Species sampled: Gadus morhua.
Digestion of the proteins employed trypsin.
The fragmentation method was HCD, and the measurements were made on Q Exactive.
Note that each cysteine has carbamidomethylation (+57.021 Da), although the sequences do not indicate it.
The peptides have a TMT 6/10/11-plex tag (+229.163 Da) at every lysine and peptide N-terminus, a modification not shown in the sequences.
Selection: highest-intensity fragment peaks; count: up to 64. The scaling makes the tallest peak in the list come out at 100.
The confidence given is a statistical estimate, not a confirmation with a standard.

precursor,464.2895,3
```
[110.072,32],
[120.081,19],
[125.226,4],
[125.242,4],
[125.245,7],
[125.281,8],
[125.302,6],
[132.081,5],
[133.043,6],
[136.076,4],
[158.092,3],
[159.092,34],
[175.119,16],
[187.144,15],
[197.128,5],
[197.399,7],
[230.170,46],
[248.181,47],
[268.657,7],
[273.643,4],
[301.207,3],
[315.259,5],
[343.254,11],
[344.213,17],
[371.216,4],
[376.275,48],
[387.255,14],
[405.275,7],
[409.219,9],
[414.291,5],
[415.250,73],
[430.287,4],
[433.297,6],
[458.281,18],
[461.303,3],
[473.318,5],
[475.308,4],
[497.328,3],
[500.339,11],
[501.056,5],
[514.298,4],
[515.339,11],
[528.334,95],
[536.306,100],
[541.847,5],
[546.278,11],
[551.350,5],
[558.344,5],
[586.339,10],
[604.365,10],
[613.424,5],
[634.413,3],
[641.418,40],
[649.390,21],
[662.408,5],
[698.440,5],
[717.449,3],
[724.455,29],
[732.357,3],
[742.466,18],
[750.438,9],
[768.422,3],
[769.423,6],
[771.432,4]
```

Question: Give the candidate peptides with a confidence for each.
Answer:
* NALLTLCK: almost certain

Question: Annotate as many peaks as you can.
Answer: [(376.275, "y1"), (536.306, "y2"), (268.657, "y2++"), (649.390, "y3"), (750.438, "y4"), (344.213, "b1"), (415.250, "b2"), (528.334, "b3"), (641.418, "b4"), (742.466, "b5"), (724.455, "b5-H2O"), (387.255, "a2"), (500.339, "a3"), (613.424, "a4"), (458.281, "p-H2O+++"), (133.043, "immonium C(cam)"), (230.170, "cleaved tag")]
Likely interfering peptide: LATFWHYAR, 3+, precursor 465.26. Ions: y1 175.119, y3 409.219, b2 414.291, b3 515.339, y4 546.278, b4 662.408, y5 732.357